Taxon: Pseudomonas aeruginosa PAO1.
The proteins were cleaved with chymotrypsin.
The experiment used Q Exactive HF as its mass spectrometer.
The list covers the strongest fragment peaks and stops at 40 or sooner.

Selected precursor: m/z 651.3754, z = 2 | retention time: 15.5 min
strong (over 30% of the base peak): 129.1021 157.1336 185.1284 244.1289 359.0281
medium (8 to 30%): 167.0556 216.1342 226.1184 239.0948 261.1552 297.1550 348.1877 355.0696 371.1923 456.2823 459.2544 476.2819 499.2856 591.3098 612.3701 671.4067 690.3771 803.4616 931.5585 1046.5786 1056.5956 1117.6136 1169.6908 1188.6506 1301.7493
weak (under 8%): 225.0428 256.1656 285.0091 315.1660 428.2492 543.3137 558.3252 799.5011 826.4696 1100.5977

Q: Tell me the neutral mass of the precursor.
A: Subtract 1.00728 from the m/z and multiply the result by 2: 1300.736 Da.

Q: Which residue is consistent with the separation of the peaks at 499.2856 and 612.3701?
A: The gap is 113.0845, which matches leucine or isoleucine (L/I), residue mass 113.0841.

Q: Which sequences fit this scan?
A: IAAN(deam)KIVDKSKN
Conf.: firm
Competing matches: none found

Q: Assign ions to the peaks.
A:
y2 +KN: 261.1552
y3 +S: 348.1877
y4 +K: 476.2819
y5 +D: 591.3098
y6 +V: 690.3771
y7 +I: 803.4616
y8 +K: 931.5585
y9 +N(deam): 1046.5786
y10 +A: 1117.6136
y11 +A: 1188.6506
b2 +IA: 185.1284
b3 +A: 256.1656
b4 +N(deam): 371.1923
b5 +K: 499.2856
b6 +I: 612.3701
b8 +VD: 826.4696
b11 +KSK: 1169.6908
y2-NH3: 244.1289
y4-NH3: 459.2544
y10-NH3: 1100.5977
a2: 157.1336
p: 1301.7493
int. KS: 216.1342
int. AN(deam)K: 315.1660
int. AN(deam)KI: 428.2492
int. N(deam)KIV: 456.2823

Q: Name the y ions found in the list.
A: y2, y3, y4, y5, y6, y7, y8, y9, y10 and y11.

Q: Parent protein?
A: Ketol-acid reductoisomerase (NADP(+)) (ilvC, Q9HVA2), residues 327 to 338.

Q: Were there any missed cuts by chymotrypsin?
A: None were missed.

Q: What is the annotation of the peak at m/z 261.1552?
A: m/z 261.1552, ion y2, the last 2 residues (KN), charge 1+.